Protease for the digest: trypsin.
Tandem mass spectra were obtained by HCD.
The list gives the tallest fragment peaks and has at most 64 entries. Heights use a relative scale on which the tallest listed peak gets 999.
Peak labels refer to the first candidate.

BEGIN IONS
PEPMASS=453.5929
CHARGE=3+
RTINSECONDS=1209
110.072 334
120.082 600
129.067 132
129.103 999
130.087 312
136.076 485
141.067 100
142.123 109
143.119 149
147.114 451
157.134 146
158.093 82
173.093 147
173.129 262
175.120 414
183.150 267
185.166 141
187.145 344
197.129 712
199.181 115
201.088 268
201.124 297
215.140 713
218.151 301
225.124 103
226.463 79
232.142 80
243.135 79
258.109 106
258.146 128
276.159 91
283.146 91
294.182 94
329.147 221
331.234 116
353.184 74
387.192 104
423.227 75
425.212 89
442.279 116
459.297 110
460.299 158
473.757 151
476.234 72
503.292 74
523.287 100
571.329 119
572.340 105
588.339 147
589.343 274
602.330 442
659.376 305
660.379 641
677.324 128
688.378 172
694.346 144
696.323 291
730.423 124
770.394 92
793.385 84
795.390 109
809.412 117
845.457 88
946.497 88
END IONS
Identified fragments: y1 +R = 175.120, y5 = 602.330, y6 +K = 730.423, y7 +D = 845.457, y7(2+) = 423.227, y8 +T = 946.497, y8(2+) = 473.757, y9(2+) +V = 523.287, b2 +LS = 201.124, y1-NH3 = 158.093, a2 = 173.129
Rank 1: LSIVTDKPQTTR (high, 99%)
Formula: C58H103N17O20
Calculated monoisotopic mass: 1357.7565 Da
Matched intensity: 16%
Backbone bonds with an ion: 7 of 11
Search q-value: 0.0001
Neutral mass: 1357.757 Da
Residues whose order the peaks leave open: L1-S2, P8-T11